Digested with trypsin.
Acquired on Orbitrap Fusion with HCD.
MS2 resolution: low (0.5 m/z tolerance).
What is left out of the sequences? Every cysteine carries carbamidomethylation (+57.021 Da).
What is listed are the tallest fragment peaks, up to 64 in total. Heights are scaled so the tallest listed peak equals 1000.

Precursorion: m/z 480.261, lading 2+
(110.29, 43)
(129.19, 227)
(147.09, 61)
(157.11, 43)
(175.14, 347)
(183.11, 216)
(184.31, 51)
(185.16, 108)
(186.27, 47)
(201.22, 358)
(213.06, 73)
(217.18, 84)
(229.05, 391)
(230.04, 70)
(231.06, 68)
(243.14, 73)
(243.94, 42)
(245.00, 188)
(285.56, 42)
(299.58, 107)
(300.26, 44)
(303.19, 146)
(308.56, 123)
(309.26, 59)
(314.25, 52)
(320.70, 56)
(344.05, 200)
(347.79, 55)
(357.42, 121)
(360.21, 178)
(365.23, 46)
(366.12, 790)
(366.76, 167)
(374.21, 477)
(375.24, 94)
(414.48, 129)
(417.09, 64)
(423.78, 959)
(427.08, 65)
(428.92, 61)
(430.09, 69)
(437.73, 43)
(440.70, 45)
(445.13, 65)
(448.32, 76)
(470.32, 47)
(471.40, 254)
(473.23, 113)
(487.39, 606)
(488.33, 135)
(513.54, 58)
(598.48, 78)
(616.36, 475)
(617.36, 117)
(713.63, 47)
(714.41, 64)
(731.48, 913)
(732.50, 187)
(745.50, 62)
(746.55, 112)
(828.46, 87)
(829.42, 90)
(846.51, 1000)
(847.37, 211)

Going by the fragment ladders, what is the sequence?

The precursor ion at m/z 480.261 carries charge 2+, so its neutral mass is 958.507 Da.

y series (read from the C-terminus; start 19.018, water plus a proton):
y1 175.14: +156.12 = R
y2 303.19: +128.05 = K/Q
y3 374.21: +71.02 = A
y4 487.39: +113.18 = L/I
y5 616.36: +128.97 = E
y6 731.48: +115.12 = D
y7 846.51: +115.03 = D
Delta (MH+ - last y): 113.00 = L/I

The b series is read from the N-terminus and starts from a proton (1.007):
b2 229.05: +228.04 = a gap consistent with D + L/I, or E + V, or M + P, or N + N
b3 344.05: +115.00 = D
b4 473.23: +129.18 = E

For the matched peptide, IDDELAKR, the calculated mass is 958.508 Da. Note that the steps do not separate L from I or K from Q.

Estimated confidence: high
Fragment matches: 157.11: y1-H2O | 175.14: y1 | 201.22: a2 | 229.05: b2 | 303.19: y2 | 344.05: b3 | 366.12: y6^2 | 374.21: y3 | 375.24: y3 13C | 423.78: y7^2 | 445.13: a4 | 470.32: y4-NH3 | 471.40: parent-H2O^2 | 473.23: b4 | 487.39: y4 | 488.33: y4 13C | 598.48: y5-H2O | 616.36: y5 | 617.36: y5 13C | 714.41: y6-NH3 | 731.48: y6 | 732.50: y6 13C | 828.46: y7-H2O | 829.42: y7-NH3 | 846.51: y7 | 847.37: y7 13C